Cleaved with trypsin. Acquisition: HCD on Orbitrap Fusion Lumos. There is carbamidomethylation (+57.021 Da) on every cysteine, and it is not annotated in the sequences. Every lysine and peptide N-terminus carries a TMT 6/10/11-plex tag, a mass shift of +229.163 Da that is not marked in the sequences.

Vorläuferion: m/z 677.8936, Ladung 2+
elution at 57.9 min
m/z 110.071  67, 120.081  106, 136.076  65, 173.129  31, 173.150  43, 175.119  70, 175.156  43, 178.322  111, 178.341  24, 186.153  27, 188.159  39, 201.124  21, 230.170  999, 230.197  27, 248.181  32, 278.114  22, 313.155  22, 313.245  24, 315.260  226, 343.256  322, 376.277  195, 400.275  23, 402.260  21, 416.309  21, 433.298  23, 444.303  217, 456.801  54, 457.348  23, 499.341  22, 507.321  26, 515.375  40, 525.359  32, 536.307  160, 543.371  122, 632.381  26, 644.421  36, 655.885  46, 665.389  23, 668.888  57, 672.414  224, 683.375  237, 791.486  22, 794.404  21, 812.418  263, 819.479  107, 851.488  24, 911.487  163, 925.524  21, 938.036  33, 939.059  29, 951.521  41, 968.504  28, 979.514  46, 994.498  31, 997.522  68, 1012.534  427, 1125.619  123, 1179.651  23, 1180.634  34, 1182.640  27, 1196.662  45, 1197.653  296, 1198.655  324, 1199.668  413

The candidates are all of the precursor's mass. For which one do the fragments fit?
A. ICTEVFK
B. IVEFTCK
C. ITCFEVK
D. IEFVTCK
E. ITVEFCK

ITVEFCK, option E.

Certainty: 99%
Peak identities:
imm. F	120.081
internal TV-28	173.129
internal TV	201.124
tag ion	230.170
a1	315.260
b1	343.256
y1	376.277
a2	416.309
b2	444.303
a3	515.375
b3-18	525.359
y2	536.307
b3	543.371
a4	644.421
prec-18^2+	668.888
b4	672.414
y3	683.375
a5	791.486
y4-18	794.404
y4	812.418
b5	819.479
y5	911.487
a6	951.521
b6	979.514
y6	1012.534